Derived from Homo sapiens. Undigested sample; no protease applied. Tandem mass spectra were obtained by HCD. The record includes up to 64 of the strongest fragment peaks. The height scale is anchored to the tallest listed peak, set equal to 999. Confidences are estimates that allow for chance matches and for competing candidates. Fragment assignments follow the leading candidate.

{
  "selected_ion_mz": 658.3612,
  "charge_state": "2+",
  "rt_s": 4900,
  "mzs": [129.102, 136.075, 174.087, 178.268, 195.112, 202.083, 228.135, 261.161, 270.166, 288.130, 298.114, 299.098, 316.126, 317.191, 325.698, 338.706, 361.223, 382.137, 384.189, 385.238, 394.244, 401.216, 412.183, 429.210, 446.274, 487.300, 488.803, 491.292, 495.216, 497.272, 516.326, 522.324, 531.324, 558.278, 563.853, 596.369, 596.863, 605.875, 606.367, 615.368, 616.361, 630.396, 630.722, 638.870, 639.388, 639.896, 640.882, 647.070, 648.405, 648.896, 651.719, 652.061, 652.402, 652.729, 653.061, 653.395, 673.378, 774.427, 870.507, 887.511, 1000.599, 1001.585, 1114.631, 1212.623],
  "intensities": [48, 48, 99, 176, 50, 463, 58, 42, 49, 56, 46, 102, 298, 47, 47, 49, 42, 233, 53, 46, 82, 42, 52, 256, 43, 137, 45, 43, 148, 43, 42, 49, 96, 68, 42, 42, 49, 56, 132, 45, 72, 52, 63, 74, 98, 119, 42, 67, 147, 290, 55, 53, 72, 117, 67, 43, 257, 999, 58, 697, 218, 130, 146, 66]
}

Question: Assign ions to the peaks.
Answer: 174.087 [a2], 202.083 [b2], 228.135 [internal NL], 288.130 [a3], 298.114 [b3-H2O], 299.098 [b3-NH3], 316.126 [b3], 401.216 [a4], 412.183 [b4-NH3], 429.210 [b4], 487.300 [y4], 558.278 [internal TWNR], 673.378 [y5], 774.427 [y6], 887.511 [y7], 1000.599 [y8], 1114.631 [y9]

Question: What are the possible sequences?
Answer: NSNLITWNRVV (prob. 0.99)

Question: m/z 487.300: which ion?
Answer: For m/z 487.300, the assignment is y4: the last 4 residues (NRVV), charge 1+.